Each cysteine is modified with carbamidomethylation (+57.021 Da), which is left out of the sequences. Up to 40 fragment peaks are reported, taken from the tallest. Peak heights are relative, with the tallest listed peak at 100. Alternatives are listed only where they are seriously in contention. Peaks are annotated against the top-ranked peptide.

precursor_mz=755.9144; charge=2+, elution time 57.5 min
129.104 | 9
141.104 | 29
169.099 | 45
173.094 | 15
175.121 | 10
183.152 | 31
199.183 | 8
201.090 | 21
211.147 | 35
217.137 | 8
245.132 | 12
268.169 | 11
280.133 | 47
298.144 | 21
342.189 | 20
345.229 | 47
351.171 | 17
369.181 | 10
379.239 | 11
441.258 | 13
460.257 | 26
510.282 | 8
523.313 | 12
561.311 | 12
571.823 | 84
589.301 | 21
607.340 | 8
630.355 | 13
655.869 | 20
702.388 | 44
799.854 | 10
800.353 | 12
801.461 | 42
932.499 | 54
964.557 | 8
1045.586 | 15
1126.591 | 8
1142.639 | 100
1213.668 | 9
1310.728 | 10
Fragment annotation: 1142.639 [y10]; 571.823 [y10^2]; 932.499 [y8]; 280.133 [b3-H2O]; 345.229 [y3]; 169.099 [internal-AP]; 702.388 [y6]; 801.461 [y7]; 211.147 [internal-PL]; 183.152 [internal-PL-CO]; 141.104 [internal-AP-CO]; 460.257 [y4]; 201.090 [b2]; 589.301 [y5]; 298.144 [b3]; 655.869 [y12^2]; 342.189 [internal-PLM]; 351.171 [b4-H2O]; 173.094 [a2]; 1045.586 [y9]; 441.258 [internal-PLMV]; 561.311 [b6-H2O]; 379.239 [internal-PAPL]; 369.181 [b4]; 1310.728 [y12]; 175.121 [y1]; 1213.668 [y11]; 510.282 [internal-PAPLM]; 607.340 [y11^2]
Candidate: EAPAPLMVLEN[+0.9840]GIR
Estimated confidence: 0.99
Formula: C66H111N17O21S
Theoretical neutral mass: 1509.7861 Da
Share of listed intensity explained: 88%
Cleavages seen: 11 of 13
Protein match: Class I SAM-dependent rRNA methyltransferase (CKN69_12865, A0A2R8A2A3)
Species: Carnobacterium divergens

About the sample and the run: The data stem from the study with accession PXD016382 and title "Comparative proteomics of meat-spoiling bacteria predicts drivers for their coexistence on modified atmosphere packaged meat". Experimental condition: material: bacterial cells; medium: meat simulation medium; time: exponential growth phase. The digestion used trypsin. The instrument was Q Exactive HF-X, and the fragmentation method was HCD.